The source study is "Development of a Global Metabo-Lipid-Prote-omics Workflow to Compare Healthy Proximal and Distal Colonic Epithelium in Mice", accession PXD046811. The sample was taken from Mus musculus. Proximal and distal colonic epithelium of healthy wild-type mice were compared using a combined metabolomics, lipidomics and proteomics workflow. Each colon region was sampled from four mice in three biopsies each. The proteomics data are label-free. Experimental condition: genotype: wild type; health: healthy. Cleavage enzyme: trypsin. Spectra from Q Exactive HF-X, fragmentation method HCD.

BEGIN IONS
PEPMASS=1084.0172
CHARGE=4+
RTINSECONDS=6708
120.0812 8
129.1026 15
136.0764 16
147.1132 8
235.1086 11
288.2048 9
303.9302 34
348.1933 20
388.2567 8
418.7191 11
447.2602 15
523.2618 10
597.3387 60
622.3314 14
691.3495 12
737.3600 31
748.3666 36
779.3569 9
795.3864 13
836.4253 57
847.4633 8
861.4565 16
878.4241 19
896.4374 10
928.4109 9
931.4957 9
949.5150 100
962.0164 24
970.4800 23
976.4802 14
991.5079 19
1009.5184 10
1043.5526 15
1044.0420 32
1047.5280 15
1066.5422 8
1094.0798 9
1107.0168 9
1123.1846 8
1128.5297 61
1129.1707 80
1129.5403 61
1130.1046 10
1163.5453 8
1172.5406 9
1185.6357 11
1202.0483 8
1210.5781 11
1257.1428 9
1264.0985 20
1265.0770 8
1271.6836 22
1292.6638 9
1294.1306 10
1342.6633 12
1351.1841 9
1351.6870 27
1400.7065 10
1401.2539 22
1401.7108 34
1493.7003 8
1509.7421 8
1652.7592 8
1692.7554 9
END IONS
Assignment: HSNALVDVLPPEADSSIMMLTSDQ[Deamidated]KPDVMYADIGGMDIQK (more likely than not); alternatively HSNALVDVLPPEADSSIMMLTSDQKPDVMYADIGGMDIQK via the M+1 peak (less likely)
A deamidated peptide is hard to tell from a heavier isotope of the unmodified one.
Precursor neutral mass: 4332.040 Da
Identified fragments, assuming the first:
129.1026  y1-H2O
136.0764  Imm-Y
147.1132  y1
388.2567  y3
418.7191  b8 2+
523.2618  b5
622.3314  b6
691.3495  y6
737.3600  b7
748.3666  y7
836.4253  b8
861.4565  y8
931.4957  b9-H2O
949.5150  b9
976.4802  y9
1047.5280  y10
1107.0168  y20 2+
1163.5453  y21 2+
1210.5781  y11
1652.7592  y15
1692.7554  y31 2+